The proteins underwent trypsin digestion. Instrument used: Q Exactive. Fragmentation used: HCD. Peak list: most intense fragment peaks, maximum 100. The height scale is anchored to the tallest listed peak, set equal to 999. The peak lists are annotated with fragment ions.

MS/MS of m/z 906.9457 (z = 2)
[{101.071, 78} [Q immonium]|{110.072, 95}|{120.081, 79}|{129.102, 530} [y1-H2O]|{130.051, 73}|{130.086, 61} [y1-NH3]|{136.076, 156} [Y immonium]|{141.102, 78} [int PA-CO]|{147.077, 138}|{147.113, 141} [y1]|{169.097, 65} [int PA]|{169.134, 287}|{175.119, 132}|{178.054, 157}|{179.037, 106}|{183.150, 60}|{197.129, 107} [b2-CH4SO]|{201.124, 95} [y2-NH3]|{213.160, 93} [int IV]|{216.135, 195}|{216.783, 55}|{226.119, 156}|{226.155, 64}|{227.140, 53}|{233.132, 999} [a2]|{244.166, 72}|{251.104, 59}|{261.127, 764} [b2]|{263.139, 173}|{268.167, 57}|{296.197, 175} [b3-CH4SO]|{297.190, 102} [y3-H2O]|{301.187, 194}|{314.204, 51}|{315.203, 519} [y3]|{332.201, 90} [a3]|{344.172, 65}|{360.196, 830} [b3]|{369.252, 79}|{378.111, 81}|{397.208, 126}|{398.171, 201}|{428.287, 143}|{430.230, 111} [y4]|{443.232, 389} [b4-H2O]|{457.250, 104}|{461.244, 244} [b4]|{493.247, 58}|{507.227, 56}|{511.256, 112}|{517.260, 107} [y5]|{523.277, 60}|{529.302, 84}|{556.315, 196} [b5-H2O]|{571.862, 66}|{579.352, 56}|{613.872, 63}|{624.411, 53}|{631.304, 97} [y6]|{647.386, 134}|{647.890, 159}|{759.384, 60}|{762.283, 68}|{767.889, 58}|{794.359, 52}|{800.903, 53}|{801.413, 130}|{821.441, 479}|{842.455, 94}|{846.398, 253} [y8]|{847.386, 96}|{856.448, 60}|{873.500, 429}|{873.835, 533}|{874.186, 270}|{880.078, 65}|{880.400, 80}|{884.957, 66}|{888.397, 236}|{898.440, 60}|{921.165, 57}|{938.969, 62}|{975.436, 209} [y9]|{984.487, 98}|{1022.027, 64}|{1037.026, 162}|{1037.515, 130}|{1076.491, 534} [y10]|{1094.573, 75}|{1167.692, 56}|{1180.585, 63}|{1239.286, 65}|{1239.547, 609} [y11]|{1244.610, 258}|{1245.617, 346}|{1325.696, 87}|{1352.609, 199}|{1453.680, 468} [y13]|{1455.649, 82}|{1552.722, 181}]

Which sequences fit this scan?
M[Oxidation]IVTLYTESQNSDPAK
Confidence: near certain, 99%

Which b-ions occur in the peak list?
b2, b3 and b4.